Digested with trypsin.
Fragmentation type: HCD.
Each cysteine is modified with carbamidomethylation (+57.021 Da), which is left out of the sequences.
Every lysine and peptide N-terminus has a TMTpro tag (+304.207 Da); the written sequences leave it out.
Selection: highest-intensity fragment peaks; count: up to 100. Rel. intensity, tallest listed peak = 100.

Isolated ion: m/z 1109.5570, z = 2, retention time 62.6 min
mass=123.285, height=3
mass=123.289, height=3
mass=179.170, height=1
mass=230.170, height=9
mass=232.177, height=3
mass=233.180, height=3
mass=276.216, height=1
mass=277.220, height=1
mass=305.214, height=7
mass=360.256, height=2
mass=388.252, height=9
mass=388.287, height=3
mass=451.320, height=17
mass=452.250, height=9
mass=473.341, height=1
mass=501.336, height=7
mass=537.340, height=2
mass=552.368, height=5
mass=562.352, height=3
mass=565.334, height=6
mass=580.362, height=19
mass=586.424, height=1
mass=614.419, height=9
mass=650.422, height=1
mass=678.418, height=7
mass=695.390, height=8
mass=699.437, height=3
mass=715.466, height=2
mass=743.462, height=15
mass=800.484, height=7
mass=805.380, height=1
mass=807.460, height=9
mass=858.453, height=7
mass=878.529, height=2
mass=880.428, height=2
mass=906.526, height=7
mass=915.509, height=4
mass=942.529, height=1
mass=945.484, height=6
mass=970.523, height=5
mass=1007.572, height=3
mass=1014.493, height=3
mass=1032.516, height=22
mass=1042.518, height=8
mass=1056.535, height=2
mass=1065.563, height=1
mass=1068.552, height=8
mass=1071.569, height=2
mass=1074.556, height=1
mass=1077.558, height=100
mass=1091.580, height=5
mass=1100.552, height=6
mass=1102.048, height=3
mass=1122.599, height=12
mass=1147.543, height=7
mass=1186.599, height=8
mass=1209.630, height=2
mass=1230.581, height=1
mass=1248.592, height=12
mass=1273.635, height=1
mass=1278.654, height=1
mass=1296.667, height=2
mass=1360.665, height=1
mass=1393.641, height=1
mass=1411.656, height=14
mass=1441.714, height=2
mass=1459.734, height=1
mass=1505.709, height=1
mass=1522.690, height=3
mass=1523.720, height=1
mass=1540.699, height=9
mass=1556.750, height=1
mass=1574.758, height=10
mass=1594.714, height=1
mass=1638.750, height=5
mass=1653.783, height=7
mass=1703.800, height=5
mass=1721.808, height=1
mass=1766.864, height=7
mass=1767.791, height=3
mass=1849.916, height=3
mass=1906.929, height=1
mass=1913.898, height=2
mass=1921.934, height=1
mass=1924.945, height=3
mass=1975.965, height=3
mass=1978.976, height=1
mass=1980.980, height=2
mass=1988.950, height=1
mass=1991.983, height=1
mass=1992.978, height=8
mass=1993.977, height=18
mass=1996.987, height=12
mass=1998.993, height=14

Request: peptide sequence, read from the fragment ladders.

A precursor at m/z 1109.5570 with charge 2+ means a neutral mass of 2217.099 Da.

The y ions, taken from the C-terminus, build up from water plus a proton (19.018):
y1 451.320: +432.302 = K(+304.21)
y2 580.362: +129.042 = E
y3 695.390: +115.028 = D
y4 858.453: +163.063 = Y
y5 945.484: +87.031 = S
y6 1032.516: +87.032 = S
y7 1147.543: +115.027 = D
y8 1248.592: +101.049 = T
y9 1411.656: +163.064 = Y
y10 1540.699: +129.043 = E
y11 1653.783: +113.084 = L/I
y12 1766.864: +113.081 = L/I
How far from the last y ion to MH+? 451.24 = M(+15.99) with the terminal +304.21

The b series is read from the N-terminus and starts from a proton (1.007):
b1 452.250: +451.243 = M(+15.99) with the terminal +304.21
b2 565.334: +113.084 = L/I
b3 678.418: +113.084 = L/I
b4 807.460: +129.042 = E
b5 970.523: +163.063 = Y
b6 1071.569: +101.046 = T
b7 1186.599: +115.030 = D
b8 1273.635: +87.036 = S
b9 1360.665: +87.030 = S
b10 1523.720: +163.055 = Y
b11 1638.750: +115.030 = D
b12 1767.791: +129.041 = E
Beyond the last b ion, up to the whole peptide (MH+, less water): 432.31 = K(+304.21)

For the matched peptide, M[Oxidation]LLEYTDSSYDEK, the calculated mass is 2217.101 Da. Caveat: nothing in these steps tells L from I.

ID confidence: confident, 99%
Peaks accounted for: {"y(1)+": 451.320, "y(2)+": 580.362, "y(3)+": 695.390, "y(4)+": 858.453, "y(5)+": 945.484, "y(6)+": 1032.516, "y(7)+": 1147.543, "y(8)+": 1248.592, "y(9)+": 1411.656, "y(10)+": 1540.699, "y(11)+": 1653.783, "y(12)+": 1766.864, "b(1)+": 452.250, "b(2)+": 565.334, "b(3)+": 678.418, "b(4)+": 807.460, "b(5)+": 970.523, "b(6)+": 1071.569, "b(7)+": 1186.599, "b(8)+": 1273.635, "b(9)+": 1360.665, "b(10)+": 1523.720, "b(11)+": 1638.750, "b(12)+": 1767.791, "y(2)-H2O+": 562.352, "y(8)-H2O+": 1230.581, "y(9)-H2O+": 1393.641, "y(10)-H2O+": 1522.690, "b(2)-CH4SO+": 501.336, "b(3)-CH4SO+": 614.419, "b(4)-CH4SO+": 743.462, "b(5)-CH4SO+": 906.526, "b(6)-CH4SO+": 1007.572, "b(7)-CH4SO+": 1122.599, "b(8)-CH4SO+": 1209.630, "b(9)-CH4SO+": 1296.667, "b(10)-CH4SO+": 1459.734, "b(10)-H2O+": 1505.709, "b(11)-CH4SO+": 1574.758, "b(12)-CH4SO+": 1703.800, "a(2)+": 537.340, "a(3)+": 650.422, "a(5)+": 942.529, "precursor-CH4SO++": 1077.558, "precursor-H2O++": 1100.552, "whole tag": 305.214}